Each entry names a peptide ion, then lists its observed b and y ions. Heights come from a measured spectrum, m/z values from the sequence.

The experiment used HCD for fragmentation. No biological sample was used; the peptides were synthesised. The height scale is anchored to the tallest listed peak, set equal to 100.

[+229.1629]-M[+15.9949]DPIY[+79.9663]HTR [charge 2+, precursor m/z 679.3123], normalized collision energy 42
175.1190 51 y(1)+
276.1666 17 y(2)+
377.2056 4 b(1)+
413.2256 11 y(3)+
433.6996 1 y(6)++
492.2325 11 b(2)+
656.2552 7 y(4)+
702.3694 2 b(4)+
866.3920 100 y(6)+
945.3990 2 b(5)+
981.4189 7 y(7)+

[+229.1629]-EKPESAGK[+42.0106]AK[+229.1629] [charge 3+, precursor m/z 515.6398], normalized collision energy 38
309.2128 9 y(3)++
337.7236 3 y(4)++
373.2421 1 y(5)++
376.2757 51 y(1)+
400.7212 3 b(5)++
436.2398 2 b(6)++
447.3128 100 y(2)+
464.7505 2 b(7)++
487.3078 65 b(2)+
529.8058 8 y(8)++
549.8033 3 b(8)++
584.3605 1 b(3)+
617.4184 13 y(3)+
674.4398 33 y(4)+
713.4031 7 b(4)+
745.4769 8 y(5)+
800.4351 5 b(5)+
832.5090 10 y(6)+
871.4723 4 b(6)+
928.4937 5 b(7)+
961.5516 1 y(7)+

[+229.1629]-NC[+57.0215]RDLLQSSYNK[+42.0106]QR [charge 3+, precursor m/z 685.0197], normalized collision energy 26
175.1190 44 y(1)+
303.1775 7 y(2)+
330.6761 10 b(3)++
344.2131 3 b(1)+
388.1895 100 b(4)++
444.7316 11 b(5)++
501.2736 21 b(6)++
565.3029 48 b(7)++
587.3260 16 y(4)+
608.8189 23 b(8)++
652.3350 17 b(9)++
660.3449 6 b(3)+
733.8666 15 b(10)++
750.3893 17 y(5)+
775.4077 3 y(12)++
790.8881 22 b(11)++
837.4213 13 y(6)+
875.9409 14 b(12)++
924.4534 23 y(7)+
939.9701 21 b(13)++
1052.5120 14 y(8)+
1165.5961 4 y(9)+
1278.6801 12 y(10)+

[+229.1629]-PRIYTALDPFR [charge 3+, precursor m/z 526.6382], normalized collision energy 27
175.1190 5 y(1)+
242.1657 1 b(2)++
419.2401 58 y(3)+
430.7632 1 b(5)++
466.2818 2 b(6)++
522.8238 2 b(7)++
534.2671 1 y(4)+
580.3373 100 b(8)++
628.8636 2 b(9)++
702.3979 1 b(10)++

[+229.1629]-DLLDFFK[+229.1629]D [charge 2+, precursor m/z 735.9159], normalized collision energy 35
134.0448 5 y(1)+
345.1971 65 b(1)+
458.2812 43 b(2)+
491.3027 28 y(2)+
571.3653 26 b(3)+
638.3711 23 y(3)+
669.3971 38 b(7)++
686.3922 100 b(4)+
785.4395 56 y(4)+
833.4606 33 b(5)+
900.4664 23 y(5)+
980.5291 15 b(6)+
1013.5505 26 y(6)+
1126.6345 14 y(7)+

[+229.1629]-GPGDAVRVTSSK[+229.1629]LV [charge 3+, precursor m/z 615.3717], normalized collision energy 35
231.1703 3 y(2)+
287.1917 12 b(1)+
441.2659 2 b(3)+
441.7534 17 b(7)++
491.2876 2 b(8)++
541.8114 1 b(9)++
556.2928 63 b(4)+
559.8584 3 y(8)++
585.3275 2 b(10)++
588.4282 4 y(3)+
627.3300 20 b(5)+
644.9111 100 y(10)++
675.4603 6 y(4)+
702.4246 2 y(11)++
726.3984 7 b(6)+
762.4922 8 y(5)+
779.4617 11 y(13)++
807.4724 1 b(12)++
863.5400 12 y(6)+
962.6083 9 y(7)+

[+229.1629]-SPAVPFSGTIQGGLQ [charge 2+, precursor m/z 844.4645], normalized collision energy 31
147.0764 30 y(1)+
260.1605 12 y(2)+
317.2022 8 b(1)+
374.2034 9 y(4)+
485.2921 16 b(3)+
502.2620 8 y(5)+
584.3605 100 b(4)+
615.3461 2 y(6)+
681.4133 1 b(5)+
828.4817 11 b(6)+
915.5137 7 b(7)+
972.5352 3 b(8)+
1073.5829 14 b(9)+
1104.5684 6 y(11)+
1186.6670 13 b(10)+
1314.7255 7 b(11)+
1371.7267 3 y(14)+
1428.7684 4 b(13)+
1541.8525 2 b(14)+

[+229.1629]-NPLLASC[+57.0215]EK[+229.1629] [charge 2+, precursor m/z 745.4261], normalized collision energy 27
344.2131 100 b(1)+
376.2757 17 y(1)+
441.2659 5 b(2)+
505.3183 5 y(2)+
554.3500 15 b(3)+
573.8231 10 y(8)++
665.3490 7 y(3)+
667.4340 19 b(4)+
738.4711 14 b(5)+
752.3810 18 y(4)+
823.4181 21 y(5)+
936.5022 8 y(6)+
985.5338 1 b(7)+
1049.5863 2 y(7)+
1114.5764 2 b(8)+
1146.6390 24 y(8)+